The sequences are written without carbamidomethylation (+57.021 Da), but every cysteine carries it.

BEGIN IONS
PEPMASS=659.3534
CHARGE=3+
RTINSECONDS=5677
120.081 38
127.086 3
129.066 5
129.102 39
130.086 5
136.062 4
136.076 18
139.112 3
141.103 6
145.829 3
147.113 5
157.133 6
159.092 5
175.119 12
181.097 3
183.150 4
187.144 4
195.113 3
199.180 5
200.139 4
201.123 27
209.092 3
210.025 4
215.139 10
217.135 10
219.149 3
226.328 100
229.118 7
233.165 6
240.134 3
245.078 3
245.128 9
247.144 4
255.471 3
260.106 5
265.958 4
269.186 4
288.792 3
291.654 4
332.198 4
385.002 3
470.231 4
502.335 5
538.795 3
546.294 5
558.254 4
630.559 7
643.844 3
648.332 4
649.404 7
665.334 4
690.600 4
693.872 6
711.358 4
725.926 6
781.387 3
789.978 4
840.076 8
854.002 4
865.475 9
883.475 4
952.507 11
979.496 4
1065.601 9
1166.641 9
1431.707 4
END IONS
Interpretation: DLPFVTHTLSSEFTILR, probability 0.99
Mass error: -1.6 ppm; Bond coverage: 8 of 16; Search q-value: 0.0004; Precursor neutral mass: 1975.038 Da; Residues the ladder does not order: D1-L2, P3-H7, S11-E12, T14-L16
Peaks accounted for: 175.119 = y1 | 502.335 = y4 | 649.404 = y5 | 865.475 = y7 | 952.507 = y8 | 1065.601 = y9 | 1166.641 = y10 | 229.118 = b2 | 643.844 = y11-NH3^2 | 693.872 = y12-H2O^2 | 201.123 = a2 | 120.081 = immonium F

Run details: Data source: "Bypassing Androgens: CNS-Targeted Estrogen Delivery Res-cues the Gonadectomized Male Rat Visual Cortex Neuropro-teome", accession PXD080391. Source organism: Rattus norvegicus. The protease used was trypsin. Spectra were acquired on Orbitrap Exploris 480.